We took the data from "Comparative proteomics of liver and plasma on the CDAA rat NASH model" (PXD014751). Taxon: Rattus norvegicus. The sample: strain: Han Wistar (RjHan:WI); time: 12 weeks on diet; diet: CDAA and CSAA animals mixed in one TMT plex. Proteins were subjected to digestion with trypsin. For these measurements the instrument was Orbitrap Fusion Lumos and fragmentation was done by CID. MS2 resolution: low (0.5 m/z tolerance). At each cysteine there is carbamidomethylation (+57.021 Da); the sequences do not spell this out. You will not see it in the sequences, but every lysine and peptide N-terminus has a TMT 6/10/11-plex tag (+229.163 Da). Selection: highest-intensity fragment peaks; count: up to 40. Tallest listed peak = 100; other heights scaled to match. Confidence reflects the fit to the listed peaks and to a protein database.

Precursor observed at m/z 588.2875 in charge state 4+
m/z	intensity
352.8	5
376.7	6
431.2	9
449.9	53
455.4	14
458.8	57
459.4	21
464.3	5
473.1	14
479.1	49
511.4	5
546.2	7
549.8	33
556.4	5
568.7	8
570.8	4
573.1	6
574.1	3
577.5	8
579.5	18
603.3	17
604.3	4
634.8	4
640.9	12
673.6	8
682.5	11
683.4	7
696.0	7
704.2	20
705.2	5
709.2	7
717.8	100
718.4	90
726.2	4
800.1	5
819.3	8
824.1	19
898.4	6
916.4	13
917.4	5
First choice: QQEHPRQETAPDTGDQQR [99%]
Elemental formula: C92[13C]4H153N32[15N]O36; Monoisotopic mass: 2349.1261 Da; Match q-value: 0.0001; From protein: Lipopolysaccharide-responsive and beige-like anchor protein (Lrba, A0A0G2JYR4); Observed mass: 2349.121 Da
Peak annotations: [(431.2, "y3"), (546.2, "y4"), (603.3, "y5"), (704.2, "y6"), (352.8, "y6(2+)"), (819.3, "y7"), (916.4, "y8"), (458.8, "y8(2+)"), (579.5, "y15(3+)"), (376.7, "b4(2+)"), (682.5, "b9(2+)"), (455.4, "b9(3+)"), (717.8, "b10(2+)"), (479.1, "b10(3+)"), (824.1, "b12(2+)"), (549.8, "b12(3+)"), (640.9, "b15(3+)"), (898.4, "y8-18"), (673.6, "y12(2+) or b9-18(2+)"), (604.3, "y5+i"), (705.2, "y6+i"), (917.4, "y8+i")]